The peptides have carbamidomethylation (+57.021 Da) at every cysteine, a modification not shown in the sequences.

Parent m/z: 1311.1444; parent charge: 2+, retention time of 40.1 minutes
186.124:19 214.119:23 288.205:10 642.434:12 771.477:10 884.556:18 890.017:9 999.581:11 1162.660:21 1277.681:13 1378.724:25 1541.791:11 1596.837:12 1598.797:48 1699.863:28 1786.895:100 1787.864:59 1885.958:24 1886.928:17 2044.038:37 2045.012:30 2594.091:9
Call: NVNSYGTVSTGYTDYDLEQIILR
Conf.: very high, 99%
Could also be: none close
Modified residues: none; Calculated mass: 2620.2657 Da; Error: +3.3 ppm; Intensity explained: 75%; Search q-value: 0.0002; Peptide ends: one end was not made by the enzyme
What each peak is:
186.124 19 a2
214.119 23 b2
288.205 10 y2
642.434 12 y5
771.477 10 y6
884.556 18 y7
890.017 9 n/a
999.581 11 y8
1162.660 21 y9
1277.681 13 y10
1378.724 25 y11
1541.791 11 y12
1596.837 12 n/a
1598.797 48 y13
1699.863 28 y14
1786.895 100 y15
1787.864 59 n/a
1885.958 24 y16
1886.928 17 n/a
2044.038 37 y18
2045.012 30 n/a
2594.091 9 n/a

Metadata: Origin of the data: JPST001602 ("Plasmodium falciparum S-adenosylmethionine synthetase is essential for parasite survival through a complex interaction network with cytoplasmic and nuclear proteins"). The protease used was trypsin. Precursor fragmentation: HCD.